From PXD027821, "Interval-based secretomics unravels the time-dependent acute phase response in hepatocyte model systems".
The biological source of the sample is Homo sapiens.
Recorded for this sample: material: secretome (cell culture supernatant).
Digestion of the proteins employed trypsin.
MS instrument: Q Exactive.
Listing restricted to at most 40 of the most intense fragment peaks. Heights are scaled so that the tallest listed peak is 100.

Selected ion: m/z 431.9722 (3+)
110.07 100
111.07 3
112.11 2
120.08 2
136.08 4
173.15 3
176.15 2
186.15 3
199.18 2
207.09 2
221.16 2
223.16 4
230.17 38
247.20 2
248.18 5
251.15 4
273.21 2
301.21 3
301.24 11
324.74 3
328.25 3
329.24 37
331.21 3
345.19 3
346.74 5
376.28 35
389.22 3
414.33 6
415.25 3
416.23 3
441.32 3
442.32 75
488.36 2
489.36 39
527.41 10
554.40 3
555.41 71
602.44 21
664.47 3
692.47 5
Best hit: (+229.16)-VILHLLK(+229.16) (confidence 50%); alternatively (+229.16)-VLLHLLK(+229.16) (confidence 50%)
These differ only by I and L, which have the same mass.
Ions assigned, taking the likeliest candidate:
m/z 110.07: imm H
m/z 223.16: internal LH-CO
m/z 230.17: intact tag
m/z 251.15: internal LH
m/z 301.24: a1
m/z 329.24: b1
m/z 346.74: b4^2+
m/z 376.28: y1
m/z 414.33: a2
m/z 442.32: b2
m/z 489.36: y2
m/z 527.41: a3
m/z 555.41: b3
m/z 602.44: y3
m/z 664.47: a4
m/z 692.47: b4